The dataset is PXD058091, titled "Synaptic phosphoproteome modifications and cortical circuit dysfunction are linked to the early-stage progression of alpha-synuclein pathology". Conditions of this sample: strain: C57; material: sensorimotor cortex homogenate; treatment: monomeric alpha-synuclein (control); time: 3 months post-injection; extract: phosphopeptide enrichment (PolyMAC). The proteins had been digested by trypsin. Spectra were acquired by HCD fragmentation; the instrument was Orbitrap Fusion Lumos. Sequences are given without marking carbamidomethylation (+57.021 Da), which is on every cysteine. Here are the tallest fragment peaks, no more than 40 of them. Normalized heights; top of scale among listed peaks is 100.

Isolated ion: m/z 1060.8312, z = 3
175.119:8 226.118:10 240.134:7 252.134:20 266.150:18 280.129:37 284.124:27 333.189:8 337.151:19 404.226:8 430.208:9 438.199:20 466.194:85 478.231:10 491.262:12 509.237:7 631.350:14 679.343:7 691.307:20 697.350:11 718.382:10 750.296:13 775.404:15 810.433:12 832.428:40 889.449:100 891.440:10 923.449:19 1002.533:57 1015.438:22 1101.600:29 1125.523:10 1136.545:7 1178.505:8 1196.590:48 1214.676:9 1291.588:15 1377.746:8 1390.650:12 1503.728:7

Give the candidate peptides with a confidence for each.
(ac)-AS(ph)PGEPQPPAPDTSSFDYLVIGGGSGGLASAR
Estimated confidence: fairly confident

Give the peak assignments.
175.119 -> y1; 226.118 -> internal PQ; 266.150 -> internal PPA; 280.129 -> b3-H3PO4; 284.124 -> internal PGE; 333.189 -> y3; 337.151 -> b4-H3PO4; 404.226 -> y4; 466.194 -> b5-H3PO4; 478.231 -> internal PPAPD; 491.262 -> internal PQPPA; 509.237 -> internal PGEPQ; 631.350 -> y7; 691.307 -> b7-H3PO4; 718.382 -> y8; 775.404 -> y9; 832.428 -> y10; 889.449 -> y11; 1002.533 -> y12; 1101.600 -> y13; 1196.590 -> y25++; 1214.676 -> y14; 1377.746 -> y15

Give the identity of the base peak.
That's y11 at m/z 889.449, in other words the last 11 residues (GGGSGGLASAR), charge 1+.